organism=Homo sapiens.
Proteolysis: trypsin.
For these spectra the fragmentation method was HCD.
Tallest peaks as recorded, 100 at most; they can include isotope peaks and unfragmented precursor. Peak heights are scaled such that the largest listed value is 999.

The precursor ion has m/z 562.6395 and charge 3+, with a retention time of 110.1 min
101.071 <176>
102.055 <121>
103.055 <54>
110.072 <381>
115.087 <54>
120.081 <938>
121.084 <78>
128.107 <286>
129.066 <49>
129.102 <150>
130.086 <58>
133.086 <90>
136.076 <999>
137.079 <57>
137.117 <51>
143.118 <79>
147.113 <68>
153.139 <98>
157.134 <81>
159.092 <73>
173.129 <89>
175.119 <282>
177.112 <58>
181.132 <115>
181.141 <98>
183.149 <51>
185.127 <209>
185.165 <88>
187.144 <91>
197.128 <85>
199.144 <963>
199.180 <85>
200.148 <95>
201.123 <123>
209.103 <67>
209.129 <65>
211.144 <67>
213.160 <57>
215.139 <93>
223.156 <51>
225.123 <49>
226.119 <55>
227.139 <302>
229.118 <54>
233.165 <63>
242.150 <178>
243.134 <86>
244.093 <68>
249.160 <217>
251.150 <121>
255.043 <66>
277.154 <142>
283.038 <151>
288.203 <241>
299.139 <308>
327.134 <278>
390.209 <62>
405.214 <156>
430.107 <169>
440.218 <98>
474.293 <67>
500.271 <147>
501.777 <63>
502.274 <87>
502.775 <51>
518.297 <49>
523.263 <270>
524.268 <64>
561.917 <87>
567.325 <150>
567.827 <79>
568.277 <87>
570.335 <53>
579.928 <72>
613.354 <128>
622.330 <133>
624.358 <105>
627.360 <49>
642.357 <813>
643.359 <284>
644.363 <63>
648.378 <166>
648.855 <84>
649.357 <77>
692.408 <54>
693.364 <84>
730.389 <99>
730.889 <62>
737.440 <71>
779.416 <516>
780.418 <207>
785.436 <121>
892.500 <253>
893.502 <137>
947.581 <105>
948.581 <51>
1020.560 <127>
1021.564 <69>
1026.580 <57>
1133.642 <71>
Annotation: y1 175.12, y2 288.20, y3++ 209.13, y5 642.36, y6 779.42, y7 892.50, y8 1020.56, y9 1133.64, y9++ 567.33, y10++ 648.86, y11++ 730.39, b2 227.14, y8-H2O++ 501.78, y8-NH3++ 502.27, a2 199.14, int(EL-CO) 215.14, int(IH-CO) 223.16, int(EL-H2O) 225.12, int(PQ) 226.12, int(LQ) 242.15, int(EL) 243.13, int(LY-CO) 249.16, int(IH) 251.15, int(LY) 277.15, int(YY-CO) 299.14, int(YY) 327.13, int(YLQ) 405.21, int(LYY) 440.22, int(YLQI) 518.30, int(YYLQ) 568.28, Q immonium 101.07, E immonium 102.06, H immonium 110.07, Y immonium 136.08, Y immonium isotope 137.08, a2 isotope 200.15, y8-NH3++ isotope 502.78, y9++ isotope 567.83, y5 isotope 643.36, y5 2nd isotope 644.36, y10++ isotope 649.36, y11++ isotope 730.89, y6 isotope 780.42, y7 isotope 893.50, y8 isotope 1021.56
ID: (+42.01)-ALYYLQIHPQELR (0.99)
Chemical formula: C79H120N20O21; Mass error: +1.8 ppm; Explained intensity: 60%; Bonds covered: 10 of 12; Protein's organism: Homo sapiens; Residues the ladder does not order: A1-L2, P9-Q10
Further peaks fit a co-eluting peptide: LVHLQTLVLNGNPLLHAQLR/4 at m/z 563.09, with b2 213.16, y5 624.36, b6 692.41, y6 737.44, y8 947.58